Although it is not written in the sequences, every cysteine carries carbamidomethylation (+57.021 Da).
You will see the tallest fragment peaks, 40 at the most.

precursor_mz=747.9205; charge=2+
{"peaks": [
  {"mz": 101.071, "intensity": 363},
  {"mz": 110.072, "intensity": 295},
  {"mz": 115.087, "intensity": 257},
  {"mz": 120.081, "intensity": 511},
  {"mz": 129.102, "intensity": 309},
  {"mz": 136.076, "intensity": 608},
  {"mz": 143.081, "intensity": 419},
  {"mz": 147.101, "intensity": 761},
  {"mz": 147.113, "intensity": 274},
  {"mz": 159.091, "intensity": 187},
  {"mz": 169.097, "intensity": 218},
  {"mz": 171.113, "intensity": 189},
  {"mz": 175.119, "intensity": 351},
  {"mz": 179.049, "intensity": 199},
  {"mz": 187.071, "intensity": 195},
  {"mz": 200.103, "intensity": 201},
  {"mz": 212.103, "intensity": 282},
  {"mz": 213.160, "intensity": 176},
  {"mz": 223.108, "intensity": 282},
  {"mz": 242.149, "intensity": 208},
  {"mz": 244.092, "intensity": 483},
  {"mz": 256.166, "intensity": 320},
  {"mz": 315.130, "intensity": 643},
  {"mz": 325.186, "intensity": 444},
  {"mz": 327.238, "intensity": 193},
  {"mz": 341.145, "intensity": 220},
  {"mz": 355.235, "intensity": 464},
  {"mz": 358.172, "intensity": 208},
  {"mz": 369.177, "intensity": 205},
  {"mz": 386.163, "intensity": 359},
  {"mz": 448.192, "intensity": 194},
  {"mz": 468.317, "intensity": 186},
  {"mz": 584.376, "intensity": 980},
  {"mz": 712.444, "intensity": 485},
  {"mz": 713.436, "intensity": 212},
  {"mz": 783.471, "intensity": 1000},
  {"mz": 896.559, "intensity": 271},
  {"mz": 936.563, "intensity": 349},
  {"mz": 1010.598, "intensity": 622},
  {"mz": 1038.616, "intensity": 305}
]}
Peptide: AAGDAVNIAGAPNLLK - confident, 99%
Modified residues: none
Elemental formula: C65H111N19O21
Theoretical neutral mass: 1493.8202 Da
Precursor error: +4.2 ppm
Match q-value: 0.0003
Precursor neutral mass: 1493.826 Da
Cleavage: one end was not made by the enzyme
Annotated peaks: a2+ (115.087) | y1-H2O+ (129.102) | b2+ (143.081) | y1+ (147.113) | b3+ (200.103) | internal IAG (242.149) | internal AGD (244.092) | b4+ (315.130) | internal PNL (325.186) | a5+ (358.172) | b5+ (386.163) | y5+ (584.376) | y8+ (783.471) | y9+ (896.559) | y10+ (1010.598)

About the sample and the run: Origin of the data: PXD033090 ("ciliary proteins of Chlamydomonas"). The sample comes from Chlamydomonas reinhardtii. The sample: strain: 21gr (CC-1690, mt+); genotype: wild type; material: cilia. The proteins were cleaved with trypsin. Run on Q Exactive HF, fragmented with HCD.